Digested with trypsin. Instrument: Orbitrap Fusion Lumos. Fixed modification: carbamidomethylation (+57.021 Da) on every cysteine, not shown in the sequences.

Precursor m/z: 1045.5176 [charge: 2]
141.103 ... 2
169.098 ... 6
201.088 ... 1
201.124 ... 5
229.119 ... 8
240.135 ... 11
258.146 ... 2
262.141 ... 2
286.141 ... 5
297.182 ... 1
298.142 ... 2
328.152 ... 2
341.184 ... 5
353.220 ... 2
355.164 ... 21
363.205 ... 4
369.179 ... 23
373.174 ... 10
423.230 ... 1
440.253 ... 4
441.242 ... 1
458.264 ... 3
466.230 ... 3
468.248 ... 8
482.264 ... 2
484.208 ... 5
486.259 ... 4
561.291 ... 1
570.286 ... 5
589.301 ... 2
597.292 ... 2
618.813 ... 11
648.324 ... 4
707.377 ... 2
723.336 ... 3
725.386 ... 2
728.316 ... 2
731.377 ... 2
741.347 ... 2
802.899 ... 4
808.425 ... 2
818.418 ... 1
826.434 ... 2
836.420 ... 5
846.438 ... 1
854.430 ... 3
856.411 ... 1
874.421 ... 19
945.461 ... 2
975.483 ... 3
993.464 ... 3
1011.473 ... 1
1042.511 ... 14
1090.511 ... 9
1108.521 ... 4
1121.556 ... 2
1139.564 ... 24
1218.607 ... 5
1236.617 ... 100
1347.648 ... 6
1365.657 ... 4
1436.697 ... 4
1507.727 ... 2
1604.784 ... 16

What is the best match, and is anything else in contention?
DLGSLPAAEPPPAPESGLEDK (99%)

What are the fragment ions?
262.141 y2 +DK, 561.291 y5 +GLE, 648.324 y6 +S, 874.421 y8 +PE, 945.461 y9 +A, 1042.511 y10 +P, 1139.564 y11 +P, 570.286 y11²⁺, 1236.617 y12 +P, 618.813 y12²⁺, 1365.657 y13 +E, 1436.697 y14 +A, 1507.727 y15 +A, 1604.784 y16 +P, 802.899 y16²⁺, 229.119 b2 +DL, 286.141 b3 +G, 373.174 b4 +S, 486.259 b5 +L, 725.386 b8 +PAA, 854.430 b9 +E, 856.411 y8-H2O, 1121.556 y11-H2O, 1218.607 y12-H2O, 1347.648 y13-H2O, 355.164 b4-H2O, 468.248 b5-H2O, 707.377 b8-H2O, 836.420 b9-H2O, 201.124 a2, 258.146 a3, 458.264 a5, 826.434 a9, 141.103 int(PA-CO), 169.098 int(PA), 201.088 int(AE), 240.135 int(PAA), 298.142 int(AEP), 353.220 int(LPAA), 363.205 int(PPPA), 369.179 int(PAAE), 466.230 int(PAAEP), 589.301 int(PPPAPE)

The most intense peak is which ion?
At m/z 1236.617 the ion is y12, which denotes the last 12 residues (PPPAPESGLEDK), charge 1+.

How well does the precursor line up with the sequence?
Expected m/z 1045.5180; deviation -0.4 ppm.

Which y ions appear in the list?
y2, y5, y6, y8, y9, y10, y11, y12, y13, y14, y15 and y16.

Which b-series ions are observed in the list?
b2, b3, b4, b5, b8 and b9.